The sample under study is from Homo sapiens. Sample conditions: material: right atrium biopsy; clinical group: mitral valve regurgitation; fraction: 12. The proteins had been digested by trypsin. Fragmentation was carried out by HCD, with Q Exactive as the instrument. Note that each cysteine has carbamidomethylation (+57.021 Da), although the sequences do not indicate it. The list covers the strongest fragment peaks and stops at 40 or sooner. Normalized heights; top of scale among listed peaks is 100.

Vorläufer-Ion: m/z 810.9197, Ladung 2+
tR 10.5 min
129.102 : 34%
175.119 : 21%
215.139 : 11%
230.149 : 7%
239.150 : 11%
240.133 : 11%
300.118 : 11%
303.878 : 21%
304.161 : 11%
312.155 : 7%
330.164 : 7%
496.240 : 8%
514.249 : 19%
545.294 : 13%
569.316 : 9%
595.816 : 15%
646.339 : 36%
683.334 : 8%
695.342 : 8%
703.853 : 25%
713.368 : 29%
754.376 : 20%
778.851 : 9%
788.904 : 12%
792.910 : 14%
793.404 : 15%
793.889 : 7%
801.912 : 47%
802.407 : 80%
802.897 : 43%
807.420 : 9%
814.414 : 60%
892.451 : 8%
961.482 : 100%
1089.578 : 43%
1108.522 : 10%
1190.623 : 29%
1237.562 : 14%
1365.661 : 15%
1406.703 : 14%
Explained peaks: y1 at 175.12, b2 at 215.14, internal TK at 230.15, y2 at 304.16, b3-H2O at 312.16, b3 at 330.16, b5-H2O at 514.25, y9^2 at 545.29, y4 at 569.32, y10^2 at 595.82, y11^2 at 646.34, y12-NH3^2 at 695.34, y12^2 at 703.85, y6 at 713.37, y13^2 at 754.38, p-H2O^2 at 801.91, p-NH3^2 at 802.41, b7 at 807.42, y7 at 814.41, y8 at 961.48, y9 at 1089.58, y10 at 1190.62, y12 at 1406.70
Leading candidate: LTDTTKFTGSHKER
Posterior probability: 0.99
Mods: none; Explained intensity: 71%; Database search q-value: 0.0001; Source protein: Tubulin polymerization-promoting protein (TPPP, O94811); Precursor neutral mass: 1619.825 Da; Residues whose order the peaks leave open: G9-S10, H11-K12